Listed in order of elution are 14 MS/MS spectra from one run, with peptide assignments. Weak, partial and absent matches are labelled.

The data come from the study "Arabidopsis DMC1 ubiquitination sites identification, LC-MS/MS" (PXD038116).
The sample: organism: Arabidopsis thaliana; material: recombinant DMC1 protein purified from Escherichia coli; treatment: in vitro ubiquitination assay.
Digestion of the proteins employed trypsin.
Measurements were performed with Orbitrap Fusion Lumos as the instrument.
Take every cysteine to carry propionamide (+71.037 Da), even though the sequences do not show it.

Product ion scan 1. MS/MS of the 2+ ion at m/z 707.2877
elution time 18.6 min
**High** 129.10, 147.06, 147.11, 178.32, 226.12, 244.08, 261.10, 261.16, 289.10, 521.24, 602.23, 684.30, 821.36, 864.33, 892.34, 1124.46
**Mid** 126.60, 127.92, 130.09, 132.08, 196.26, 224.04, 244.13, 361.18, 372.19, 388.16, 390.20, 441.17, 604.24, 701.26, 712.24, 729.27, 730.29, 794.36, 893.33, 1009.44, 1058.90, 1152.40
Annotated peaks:
147.11	y1 +K
261.16	y2 +N
390.20	y3 +E
521.24	y4 +M
684.30	y5 +Y
821.36	y6 +H
1009.44	y8 +TS
1124.46	y9 +D
289.10	b2 +NC
729.27	b6
892.34	b7 +Y
1152.40	b9 +ME
129.10	y1-18
130.09	y1-17
244.13	y2-17
372.19	y3-18
712.24	b6-17
261.10	a2
388.16	int SHY
441.17	int DTSH
Top hit: NCDTSHYMENK at M+1
Chance of being right: 99%
Not ruled out: none in contention
Backbone bonds with an ion: 8 of 10
Neutral mass: 1412.561 Da (M+1 peak)

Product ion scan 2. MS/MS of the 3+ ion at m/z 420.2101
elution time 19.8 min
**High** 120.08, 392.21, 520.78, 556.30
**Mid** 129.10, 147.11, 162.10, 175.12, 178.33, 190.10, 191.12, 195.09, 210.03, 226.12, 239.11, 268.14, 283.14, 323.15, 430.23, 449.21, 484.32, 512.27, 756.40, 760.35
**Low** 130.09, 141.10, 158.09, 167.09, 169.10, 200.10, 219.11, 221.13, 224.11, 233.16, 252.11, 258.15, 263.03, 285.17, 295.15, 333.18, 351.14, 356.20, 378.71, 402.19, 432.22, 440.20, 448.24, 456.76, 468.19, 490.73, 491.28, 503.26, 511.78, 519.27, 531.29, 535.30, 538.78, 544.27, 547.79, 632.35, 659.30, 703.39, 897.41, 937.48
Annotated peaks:
147.11	y1 +K
333.18	y3 +GE
167.09	y3^2+
430.23	y4 +P
544.27	y5 +N
659.30	y6 +D
760.35	y7 +T
897.41	y8 +H
449.21	y8^2+
129.10	y1-18
130.09	y1-17
258.15	y2-18
440.20	y8-18^2+
490.73	y9-18^2+
233.16	a2
468.19	int HTDN
120.08	F immonium
Top hit: IFTHTDNPGEK
Chance of being right: 90%
Not ruled out: none in contention
Backbone bonds with an ion: 7 of 10
Neutral mass: 1257.608 Da
Specificity: one end was not made by the enzyme

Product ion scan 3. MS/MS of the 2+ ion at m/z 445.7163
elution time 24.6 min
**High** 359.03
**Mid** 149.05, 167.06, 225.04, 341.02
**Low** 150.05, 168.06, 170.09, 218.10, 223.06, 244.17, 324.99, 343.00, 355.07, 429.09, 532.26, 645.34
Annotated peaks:
244.17	y2 +PK
532.26	y5 +GGC
645.34	y6 +L
218.10	a2
Top hit: NMLGGCPK
Chance of being right: 80%
Not ruled out: none in contention
Neutral mass: 889.418 Da

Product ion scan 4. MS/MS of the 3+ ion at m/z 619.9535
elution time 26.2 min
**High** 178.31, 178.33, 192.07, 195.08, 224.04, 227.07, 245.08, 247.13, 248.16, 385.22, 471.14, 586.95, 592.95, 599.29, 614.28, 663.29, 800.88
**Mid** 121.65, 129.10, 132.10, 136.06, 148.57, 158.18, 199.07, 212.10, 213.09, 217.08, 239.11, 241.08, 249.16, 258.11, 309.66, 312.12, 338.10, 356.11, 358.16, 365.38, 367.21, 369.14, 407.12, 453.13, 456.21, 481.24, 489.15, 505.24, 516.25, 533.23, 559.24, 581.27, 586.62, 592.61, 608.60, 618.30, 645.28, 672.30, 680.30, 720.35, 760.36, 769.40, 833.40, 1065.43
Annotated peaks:
248.16	y2 +TK
385.22	y3 +H
516.25	y4 +M
663.29	y5 +M(+15.99)
833.40	y7 +GL
680.30	y11^2+
800.88	y14^2+ +AGI
258.11	b2 +QE
456.21	b8^2+
129.10	y1-18
367.21	y3-18
599.29	y5-64
645.28	y5-18
241.08	b2-17
312.12	b3-17
369.14	b4-17
481.24	b5-18
618.30	b6-18
309.66	b6-18^2+
1065.43	b10-17
533.23	b10-17^2+
614.28	parent-17^3+
Top hit: QEAGIHTCNGLM(+15.99)MHTK
Chance of being right: 85%
Not ruled out: QEAGIHTCNGLMM(+15.99)HTK [15%]
These differ only in where the modification sits.
Backbone bonds with an ion: 8 of 15
Neutral mass: 1856.839 Da
Specificity: one end was not made by the enzyme

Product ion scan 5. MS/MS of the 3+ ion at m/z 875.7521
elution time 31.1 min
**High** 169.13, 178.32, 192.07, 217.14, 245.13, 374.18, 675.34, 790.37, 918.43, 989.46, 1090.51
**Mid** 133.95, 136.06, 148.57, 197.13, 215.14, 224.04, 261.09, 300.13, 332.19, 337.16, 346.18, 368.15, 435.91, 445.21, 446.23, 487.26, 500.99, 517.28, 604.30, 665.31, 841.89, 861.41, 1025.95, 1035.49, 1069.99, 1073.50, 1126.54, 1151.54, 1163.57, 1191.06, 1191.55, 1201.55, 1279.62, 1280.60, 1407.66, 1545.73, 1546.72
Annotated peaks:
332.19	y3 +NAK
446.23	y4 +N
517.28	y5 +A
604.30	y6 +S
675.34	y7 +A
790.37	y8 +D
861.41	y9 +A
918.43	y10 +G
989.46	y11 +A
1090.51	y12 +T
1545.73	y16
841.89	y17^2+ +H
1069.99	y21^2+
1126.54	y22^2+ +I
1191.06	y23^2+ +E
245.13	b2 +LM
374.18	b3 +E
487.26	b4 +I
1151.54	b10
1279.62	b11 +Q
1407.66	b12 +Q
1201.55	y13-17
665.31	y14-17^2+
1025.95	y20-17^2+
217.14	a2
346.18	a3
261.09	int ME
300.13	int ANN
337.16	int QHA
445.21	int MEIA
1546.72	y16 13C
Top hit: LMEIAQ(+0.98)QQHAQQQTAGADASANNAK
Chance of being right: 35%
Not ruled out: LMEIAQQ(+0.98)QHAQQQTAGADASANNAK [30%]; LMEIAQQQ(+0.98)HAQQQTAGADASANNAK [30%]
These differ only in where the modification sits.
Neutral mass: 2624.234 Da

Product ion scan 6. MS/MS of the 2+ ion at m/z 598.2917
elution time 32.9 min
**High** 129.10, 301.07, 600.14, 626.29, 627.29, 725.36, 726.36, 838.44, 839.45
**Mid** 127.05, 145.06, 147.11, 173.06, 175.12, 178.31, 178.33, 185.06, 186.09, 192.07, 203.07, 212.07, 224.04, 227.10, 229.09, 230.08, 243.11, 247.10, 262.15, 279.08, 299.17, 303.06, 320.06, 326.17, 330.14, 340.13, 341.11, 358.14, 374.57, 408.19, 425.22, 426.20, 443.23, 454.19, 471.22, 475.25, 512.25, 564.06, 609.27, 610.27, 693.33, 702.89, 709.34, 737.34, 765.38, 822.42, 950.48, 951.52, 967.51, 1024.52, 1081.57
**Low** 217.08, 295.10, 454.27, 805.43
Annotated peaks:
175.12	y1 +R
262.15	y2 +S
425.22	y3 +Y
512.25	y4 +S
626.29	y5 +N
725.36	y6 +V
838.44	y7 +L
173.06	b2 +N(+0.98)G
230.08	b3 +G
358.14	b4 +Q
471.22	b5 +L
408.19	y3-17
212.07	b3-18
340.13	b4-18
341.11	b4-17
454.19	b5-17
145.06	a2
330.14	a4
443.23	a5
243.11	int GGQ
299.17	int GQL
Top hit: N(+0.98)GGQLVNSYSR
Chance of being right: 98%
Not ruled out: none in contention
Backbone bonds with an ion: 9 of 10
Neutral mass: 1194.569 Da

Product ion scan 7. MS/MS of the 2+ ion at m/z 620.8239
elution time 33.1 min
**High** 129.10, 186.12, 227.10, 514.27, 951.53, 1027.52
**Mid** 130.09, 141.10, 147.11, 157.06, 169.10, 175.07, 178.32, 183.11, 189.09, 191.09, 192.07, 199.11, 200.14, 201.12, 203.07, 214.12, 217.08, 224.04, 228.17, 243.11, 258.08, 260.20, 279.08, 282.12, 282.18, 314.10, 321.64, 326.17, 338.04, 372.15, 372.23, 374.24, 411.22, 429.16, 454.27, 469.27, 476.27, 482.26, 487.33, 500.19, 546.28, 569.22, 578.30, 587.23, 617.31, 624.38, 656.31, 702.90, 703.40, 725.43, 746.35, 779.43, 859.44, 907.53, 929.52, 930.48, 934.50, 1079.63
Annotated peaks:
147.11	y1 +K
372.23	y3 +PQ
546.28	y4 +C
617.31	y5 +A
746.35	y6 +E
859.44	y7 +L
930.48	y8 +A
1027.52	y9 +P
514.27	y9^2+
214.12	b2 +NV
129.10	y1-18
130.09	y1-17
186.12	a2
282.18	int PAL
411.22	int PALE
482.26	int PALEA
656.31	int PALEAC
Top hit: NVPALEACPQK
Chance of being right: 99%
Not ruled out: none in contention
Backbone bonds with an ion: 8 of 10
Neutral mass: 1239.633 Da
Specificity: one end was not made by the enzyme

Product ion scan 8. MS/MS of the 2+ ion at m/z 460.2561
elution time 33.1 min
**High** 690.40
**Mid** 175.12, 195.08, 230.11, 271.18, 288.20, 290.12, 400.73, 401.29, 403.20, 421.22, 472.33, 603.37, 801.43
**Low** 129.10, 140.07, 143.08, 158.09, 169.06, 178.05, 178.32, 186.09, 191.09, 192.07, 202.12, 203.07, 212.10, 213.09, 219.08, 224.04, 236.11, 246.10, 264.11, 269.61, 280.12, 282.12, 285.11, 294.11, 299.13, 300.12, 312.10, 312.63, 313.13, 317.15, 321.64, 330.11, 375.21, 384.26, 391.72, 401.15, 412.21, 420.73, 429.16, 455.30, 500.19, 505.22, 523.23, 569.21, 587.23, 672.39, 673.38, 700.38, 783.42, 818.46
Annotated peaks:
175.12	y1 +R
288.20	y2 +I
401.29	y3 +I
472.33	y4 +A
603.37	y5 +M
690.40	y6 +S
818.46	y7 +Q
230.11	b2 +TQ
317.15	b3 +S
158.09	y1-17
271.18	y2-17
384.26	y3-17
455.30	y4-17
672.39	y6-18
673.38	y6-17
801.43	y7-17
400.73	y7-18^2+
212.10	b2-18
213.09	b2-17
299.13	b3-18
300.12	b3-17
202.12	a2
191.09	int SM-28
219.08	int SM
290.12	int SMA
403.20	int SMAI
Top hit: TQSMAIIR
Chance of being right: 99%
Not ruled out: none in contention
Backbone bonds with an ion: 7 of 7
Neutral mass: 918.498 Da
Specificity: one end was not made by the enzyme

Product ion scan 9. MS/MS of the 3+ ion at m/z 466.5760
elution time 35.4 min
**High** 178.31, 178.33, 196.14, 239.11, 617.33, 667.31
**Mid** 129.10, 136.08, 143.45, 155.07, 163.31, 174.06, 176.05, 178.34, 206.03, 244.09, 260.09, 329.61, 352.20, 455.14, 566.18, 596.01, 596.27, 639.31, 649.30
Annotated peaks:
617.33	y5
239.11	b2 +TH
352.20	b3 +L
596.27	b5 +ED
667.31	b6 +A
129.10	y1-18
649.30	b6-18
639.31	a6
Top hit: THLEDALNENIK at M+1
Chance of being right: 90%
Not ruled out: none in contention
Backbone bonds with an ion: 5 of 11
Neutral mass: 1396.706 Da (M+1 peak)

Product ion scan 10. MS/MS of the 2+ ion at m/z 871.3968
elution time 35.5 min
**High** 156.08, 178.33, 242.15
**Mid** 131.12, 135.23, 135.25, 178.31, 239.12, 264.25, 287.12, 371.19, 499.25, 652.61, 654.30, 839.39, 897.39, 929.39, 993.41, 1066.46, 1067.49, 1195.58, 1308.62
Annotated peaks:
156.08	y1 +H
287.12	y2 +M
993.41	y8
242.15	b2 +LQ
371.19	b3 +E
499.25	b5 +AG
654.30	y6-64
929.39	y8-64
1066.46	y9-64
839.39	parent-64^2+
239.12	int HT
Top hit: LQEAGIHTCNGLM(+15.99)MH
Chance of being right: 95%
Not ruled out: none in contention
Backbone bonds with an ion: 6 of 14
Neutral mass: 1740.779 Da
Specificity: one end was not made by the enzyme

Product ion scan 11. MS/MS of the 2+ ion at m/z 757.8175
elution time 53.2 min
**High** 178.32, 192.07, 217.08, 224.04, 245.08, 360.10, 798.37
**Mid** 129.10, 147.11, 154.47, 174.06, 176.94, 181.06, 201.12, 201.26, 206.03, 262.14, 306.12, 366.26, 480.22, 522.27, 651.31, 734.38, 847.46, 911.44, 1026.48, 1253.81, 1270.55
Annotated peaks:
147.11	y1 +K
262.14	y2 +D
522.27	y4 +M(+15.99)I
651.31	y5 +E
798.37	y6 +F
1026.48	y8 +DL
1270.55	y10 +DE
245.08	b2 +DE
360.10	b3 +D
129.10	y1-18
734.38	y6-64
217.08	a2
Top hit: DEDEDLFEM(+15.99)IDK
Chance of being right: 99%
Not ruled out: none in contention
Backbone bonds with an ion: 8 of 11
Neutral mass: 1513.620 Da
Specificity: one end was not made by the enzyme

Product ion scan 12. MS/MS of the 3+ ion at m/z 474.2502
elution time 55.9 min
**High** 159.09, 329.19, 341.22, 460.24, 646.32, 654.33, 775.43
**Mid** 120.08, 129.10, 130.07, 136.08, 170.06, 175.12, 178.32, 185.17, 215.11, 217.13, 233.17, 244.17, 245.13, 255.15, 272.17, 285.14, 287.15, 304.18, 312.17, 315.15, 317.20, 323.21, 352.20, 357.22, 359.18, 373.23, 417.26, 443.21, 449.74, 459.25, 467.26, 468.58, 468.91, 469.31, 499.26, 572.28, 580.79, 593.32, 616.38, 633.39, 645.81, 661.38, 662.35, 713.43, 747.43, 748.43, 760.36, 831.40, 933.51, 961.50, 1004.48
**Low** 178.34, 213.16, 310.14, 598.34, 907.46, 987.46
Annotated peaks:
175.12	y1 +R
272.17	y2 +P
329.19	y3 +G
460.24	y4 +M
646.32	y5 +W
760.36	y6 +N
1004.48	y8 +PF
580.79	y9^2+ +R
654.33	y10^2+ +F
417.26	b3 +LFR
661.38	b5 +PF
775.43	b6 +N
961.50	b7 +W
255.15	y2-17
312.17	y3-17
443.21	y4-17
315.15	y5-17^2+
987.46	y8-17
572.28	y9-17^2+
645.81	y10-17^2+
233.17	a2
633.39	a5
747.43	a6
933.51	a7
468.58	parent-17^3+
217.13	int PF-28
245.13	int PF
304.18	int FR
120.08	F immonium
159.09	W immonium
468.91	parent-17^3+ 13C
Top hit: LFRPFNWMGPR
Chance of being right: 99%
Not ruled out: none in contention
Backbone bonds with an ion: 9 of 10
Neutral mass: 1419.729 Da
Specificity: one end was not made by the enzyme

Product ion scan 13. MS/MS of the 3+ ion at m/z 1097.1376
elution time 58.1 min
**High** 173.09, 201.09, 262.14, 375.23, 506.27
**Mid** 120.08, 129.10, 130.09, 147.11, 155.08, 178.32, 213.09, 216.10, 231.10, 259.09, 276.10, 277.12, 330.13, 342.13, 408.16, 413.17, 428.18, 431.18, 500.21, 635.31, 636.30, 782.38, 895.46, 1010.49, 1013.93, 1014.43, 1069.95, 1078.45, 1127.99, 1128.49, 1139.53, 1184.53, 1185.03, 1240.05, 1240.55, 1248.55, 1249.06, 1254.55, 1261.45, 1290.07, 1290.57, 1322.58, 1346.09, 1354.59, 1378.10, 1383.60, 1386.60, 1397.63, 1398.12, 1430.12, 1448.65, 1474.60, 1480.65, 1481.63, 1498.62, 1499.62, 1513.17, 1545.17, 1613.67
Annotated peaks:
147.11	y1 +K
262.14	y2 +D
375.23	y3 +I
506.27	y4 +M
635.31	y5 +E
782.38	y6 +F
895.46	y7 +L
1010.49	y8 +D
1139.53	y9 +E
1254.55	y10 +D
1383.60	y11 +E
1498.62	y12 +D
1013.93	y16^2+
1078.45	y17^2+ +E
1127.99	y18^2+ +V
1184.53	y19^2+ +L
1249.06	y20^2+ +Q(+0.98)
1322.58	y21^2+ +M(+15.99)
1386.60	y22^2+ +Q
1430.12	y23^2+ +S
1480.65	y24^2+ +T
1545.17	y25^2+ +E
201.09	b2 +AE
330.13	b3 +E
431.18	b4 +T
129.10	y1-18
130.09	y1-17
1069.95	y17-17^2+
1240.05	y20-18^2+
1240.55	y20-17^2+
1290.57	y21-64^2+
1378.10	y22-17^2+
1398.12	y23-64^2+
1448.65	y24-64^2+
1513.17	y25-64^2+
413.17	b4-18
173.09	a2
213.09	int ET-18
216.10	int SQ
231.10	int ET
259.09	int EE
276.10	int QM(+15.99)
277.12	int FE
408.16	int FEM
120.08	F immonium
1014.43	y16^2+ 13C
1128.49	y18^2+ 13C
1185.03	y19^2+ 13C
1499.62	y12 13C
Top hit: AEETSQM(+15.99)Q(+0.98)LVEREENDEDEDLFEMIDK
Chance of being right: 85%
Not ruled out: AEETSQM(+15.99)QLVEREEN(+0.98)DEDEDLFEMIDK [10%]
These differ only in where the modification sits.
Backbone bonds with an ion: 22 of 26
Neutral mass: 3288.391 Da

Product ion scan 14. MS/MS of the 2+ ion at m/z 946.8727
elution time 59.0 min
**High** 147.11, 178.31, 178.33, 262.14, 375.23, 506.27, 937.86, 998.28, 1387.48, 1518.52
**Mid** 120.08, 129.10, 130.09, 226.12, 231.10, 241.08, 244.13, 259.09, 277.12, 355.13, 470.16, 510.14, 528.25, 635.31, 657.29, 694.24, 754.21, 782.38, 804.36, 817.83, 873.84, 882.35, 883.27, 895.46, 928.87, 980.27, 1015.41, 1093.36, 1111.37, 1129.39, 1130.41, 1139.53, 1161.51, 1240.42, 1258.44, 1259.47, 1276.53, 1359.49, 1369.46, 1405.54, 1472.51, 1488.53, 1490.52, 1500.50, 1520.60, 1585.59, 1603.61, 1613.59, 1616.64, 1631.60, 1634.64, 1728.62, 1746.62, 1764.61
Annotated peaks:
147.11	y1 +K
262.14	y2 +D
375.23	y3 +I
506.27	y4 +M
635.31	y5 +E
782.38	y6 +F
895.46	y7 +L
1139.53	y9 +ED
1276.53	y10 +D(+21.98)
1520.60	y12 +DE
1634.64	y13 +N
817.83	y13^2+
882.35	y14^2+ +E
259.09	b2 +EE
754.21	b6
883.27	b7 +E
998.28	b8 +D
1111.37	b9 +L
1258.44	b10 +F
1387.48	b11 +E
1518.52	b12 +M
1631.60	b13 +I
1746.62	b14 +D
129.10	y1-18
130.09	y1-17
244.13	y2-18
1616.64	y13-18
873.84	y14-17^2+
241.08	b2-18
355.13	b3-18
470.16	b4-18
980.27	b8-18
1093.36	b9-18
1240.42	b10-18
1369.46	b11-18
1500.50	b12-18
1613.59	b13-18
1728.62	b14-18
231.10	a2
1359.49	a11
1490.52	a12
1603.61	a13
937.86	parent-18^2+
277.12	int FE
120.08	F immonium
Top hit: EENDEDEDLFEMIDK and a sodium ion in place of a proton (+21.982 Da), position not fixed by the fragments
Chance of being right: 90%
Not ruled out: none in contention
Neutral mass: 1891.731 Da